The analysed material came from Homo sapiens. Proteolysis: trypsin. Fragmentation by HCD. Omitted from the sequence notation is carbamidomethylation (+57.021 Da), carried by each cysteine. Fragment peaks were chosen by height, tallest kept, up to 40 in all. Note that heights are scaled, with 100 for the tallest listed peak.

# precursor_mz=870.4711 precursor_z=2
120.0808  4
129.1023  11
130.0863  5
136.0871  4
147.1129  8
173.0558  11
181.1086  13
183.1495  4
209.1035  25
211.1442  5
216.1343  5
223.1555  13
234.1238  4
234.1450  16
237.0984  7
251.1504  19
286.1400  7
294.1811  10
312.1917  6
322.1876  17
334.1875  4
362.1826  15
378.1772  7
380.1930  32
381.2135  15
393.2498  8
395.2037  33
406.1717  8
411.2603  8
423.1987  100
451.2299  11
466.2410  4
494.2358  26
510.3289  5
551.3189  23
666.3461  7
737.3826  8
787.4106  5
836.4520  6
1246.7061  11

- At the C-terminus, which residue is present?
  K = lysine.

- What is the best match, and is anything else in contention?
  - [+43.0058]-ELHAPLTVVADGLFSK	99%

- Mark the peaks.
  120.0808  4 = Imm-F
129.1023  11 = y1-H2O
130.0863  5 = y1-NH3
136.0871  4 = ?
147.1129  8 = y1
173.0558  11 = b1
181.1086  13 = HA-CO internal
183.1495  4 = PL-CO internal
209.1035  25 = HA internal
211.1442  5 = PL internal
216.1343  5 = y2-H2O
223.1555  13 = LH-CO internal
234.1238  4 = ?
234.1450  16 = y2
237.0984  7 = ?
251.1504  19 = LH internal
286.1400  7 = b2
294.1811  10 = PLT-H2O internal
312.1917  6 = PLT internal
322.1876  17 = LHA internal
334.1875  4 = ?
362.1826  15 = ?
378.1772  7 = ?
380.1930  32 = ?
381.2135  15 = y3
393.2498  8 = ?
395.2037  33 = a3
406.1717  8 = ?
411.2603  8 = PLTV internal
423.1987  100 = b3
451.2299  11 = ?
466.2410  4 = a4
494.2358  26 = b4
510.3289  5 = PLTVV internal
551.3189  23 = y5
666.3461  7 = y6
737.3826  8 = y7
787.4106  5 = b7-H2O
836.4520  6 = y8
1246.7061  11 = y12